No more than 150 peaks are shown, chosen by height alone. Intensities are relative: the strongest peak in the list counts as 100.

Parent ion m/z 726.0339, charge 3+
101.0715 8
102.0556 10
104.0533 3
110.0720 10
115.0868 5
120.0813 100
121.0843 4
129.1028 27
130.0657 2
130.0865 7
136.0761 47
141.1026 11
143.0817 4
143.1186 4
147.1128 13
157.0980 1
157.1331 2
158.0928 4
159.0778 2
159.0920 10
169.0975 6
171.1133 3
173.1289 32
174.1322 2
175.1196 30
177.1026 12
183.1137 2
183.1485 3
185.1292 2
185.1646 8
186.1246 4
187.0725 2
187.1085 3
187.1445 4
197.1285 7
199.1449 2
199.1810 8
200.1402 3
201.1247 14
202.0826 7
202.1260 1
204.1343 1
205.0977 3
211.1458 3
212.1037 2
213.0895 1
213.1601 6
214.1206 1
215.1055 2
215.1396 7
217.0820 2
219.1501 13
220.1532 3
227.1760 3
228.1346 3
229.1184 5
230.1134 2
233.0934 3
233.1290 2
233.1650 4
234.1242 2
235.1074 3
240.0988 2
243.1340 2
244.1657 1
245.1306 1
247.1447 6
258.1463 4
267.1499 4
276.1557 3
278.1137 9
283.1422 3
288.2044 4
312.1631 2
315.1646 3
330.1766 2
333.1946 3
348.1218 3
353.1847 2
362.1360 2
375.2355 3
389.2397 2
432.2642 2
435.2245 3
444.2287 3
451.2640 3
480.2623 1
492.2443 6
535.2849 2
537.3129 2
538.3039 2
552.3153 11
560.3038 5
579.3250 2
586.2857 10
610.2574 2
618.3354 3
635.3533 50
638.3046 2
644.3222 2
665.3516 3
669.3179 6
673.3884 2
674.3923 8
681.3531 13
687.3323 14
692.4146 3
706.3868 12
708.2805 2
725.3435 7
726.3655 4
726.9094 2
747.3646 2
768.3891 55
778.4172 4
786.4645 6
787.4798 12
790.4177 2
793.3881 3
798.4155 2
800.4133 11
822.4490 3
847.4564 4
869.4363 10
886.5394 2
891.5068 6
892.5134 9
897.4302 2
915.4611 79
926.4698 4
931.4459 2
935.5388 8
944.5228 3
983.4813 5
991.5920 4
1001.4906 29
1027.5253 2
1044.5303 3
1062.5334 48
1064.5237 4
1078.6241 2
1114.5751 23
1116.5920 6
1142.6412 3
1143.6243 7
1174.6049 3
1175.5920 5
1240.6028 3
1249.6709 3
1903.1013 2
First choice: K(cam)VDADTLSNLFFSETYLR
How sure: weak
Runners-up: KVDAD(cam)TLSNLFFSETYLR [very weak]; KVD(cam)ADTLSNLFFSETYLR [very weak]; (cam)-KVDADTLSNLFFSETYLR [very weak]
Localization is not certain.
Observed mass: 2175.080 Da
Peaks accounted for (first sequence):
- 120.08: immonium F
- 915.46: y7
- 768.39: y6
- 1062.53: y8
- 136.08: immonium Y
- 173.13: LS-28 internal
- 175.12: y1
- 1001.49: b9
- 1114.58: b10
- 687.33: b6
- 201.12: LS internal
- 681.35: y5
- 800.41: b7
- 552.32: y4
- 869.44: b8-18
- 102.06: immonium E
- 586.29: b5
- 215.14: TL internal
- 197.13: TL-18 internal
- 202.08: SN internal
- 669.32: b6-18
- 492.24: b9-18^2
- 983.48: b9-18
- 121.08: immonium F M+1
- 288.20: y2
- 187.14: TL-28 internal
- 158.09: y1-17
- 451.26: y3
- 228.13: NL internal
- 444.23: b8^2
- 435.22: b8-18^2
- 200.14: NL-28 internal
- 315.16: LSN internal
- 1044.53: y8-18
- 235.11: FS internal
- 174.13: LS-28 internal M+1
- 159.08: DA-28 internal
- 183.11: LS-18 internal
- 217.08: DT internal
- 535.28: y4-17
- 187.07: DA internal
- 202.13: LS internal M+1

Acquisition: The sample material stems from Trypanosoma brucei. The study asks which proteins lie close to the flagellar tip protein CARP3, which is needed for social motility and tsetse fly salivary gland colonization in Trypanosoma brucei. Experimental condition: material: cells; time: bloodstream form. Enzyme used for proteolysis: trypsin. MS used: Q Exactive. Fragment peaks have been charge-reduced to 1+ wherever their charge could be determined.